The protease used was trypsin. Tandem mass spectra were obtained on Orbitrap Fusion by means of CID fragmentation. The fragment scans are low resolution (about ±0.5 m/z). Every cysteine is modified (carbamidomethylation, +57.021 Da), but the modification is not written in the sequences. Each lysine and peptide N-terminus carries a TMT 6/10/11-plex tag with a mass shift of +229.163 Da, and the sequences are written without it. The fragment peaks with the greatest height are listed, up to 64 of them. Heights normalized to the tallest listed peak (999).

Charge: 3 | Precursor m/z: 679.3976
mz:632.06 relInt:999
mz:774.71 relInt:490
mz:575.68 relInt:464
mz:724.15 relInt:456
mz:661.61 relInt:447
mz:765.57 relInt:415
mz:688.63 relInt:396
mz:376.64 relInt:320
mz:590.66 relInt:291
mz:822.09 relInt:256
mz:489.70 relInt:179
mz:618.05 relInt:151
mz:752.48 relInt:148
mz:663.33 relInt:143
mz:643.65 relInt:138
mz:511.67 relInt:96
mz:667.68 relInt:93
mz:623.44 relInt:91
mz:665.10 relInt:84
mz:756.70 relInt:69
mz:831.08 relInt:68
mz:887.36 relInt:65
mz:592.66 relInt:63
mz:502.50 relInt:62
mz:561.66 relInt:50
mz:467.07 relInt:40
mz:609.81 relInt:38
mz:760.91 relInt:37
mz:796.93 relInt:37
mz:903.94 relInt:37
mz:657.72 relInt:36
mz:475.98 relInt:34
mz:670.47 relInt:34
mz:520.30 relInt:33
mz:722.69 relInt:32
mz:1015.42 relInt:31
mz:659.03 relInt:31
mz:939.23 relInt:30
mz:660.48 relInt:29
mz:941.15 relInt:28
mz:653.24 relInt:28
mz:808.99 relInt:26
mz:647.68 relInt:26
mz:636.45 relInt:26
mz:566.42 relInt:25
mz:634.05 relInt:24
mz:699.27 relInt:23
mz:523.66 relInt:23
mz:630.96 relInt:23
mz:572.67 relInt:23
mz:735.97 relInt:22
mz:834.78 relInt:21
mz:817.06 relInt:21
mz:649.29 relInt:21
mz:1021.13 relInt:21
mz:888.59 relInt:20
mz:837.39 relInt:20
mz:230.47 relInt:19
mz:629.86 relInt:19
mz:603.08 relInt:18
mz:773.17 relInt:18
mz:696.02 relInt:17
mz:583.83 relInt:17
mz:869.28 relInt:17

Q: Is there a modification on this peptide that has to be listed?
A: No, there is none to report.

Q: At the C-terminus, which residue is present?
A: Lysine (K)

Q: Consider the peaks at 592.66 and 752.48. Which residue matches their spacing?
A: The spacing of 159.82 matches cysteine (C) with carbamidomethylation, whose residue mass is 160.03.

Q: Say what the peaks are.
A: b10++ = 632.06 | y5 = 774.71 | b9++ = 575.68 | b12++ = 724.15 | y4 = 661.61 | b13-H2O++ = 765.57 | b11++ = 688.63 | y1 = 376.64 | y3 = 590.66 | b14-H2O++ = 822.09 | y2 = 489.70 | b5 = 752.48 | b8++ = 511.67 | y5-H2O = 756.70 | b4 = 592.66 | b7++ = 475.98 | y3-H2O = 572.67

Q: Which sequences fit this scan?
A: AGPHCPTAQLIATLK
Confidence in the match: 99%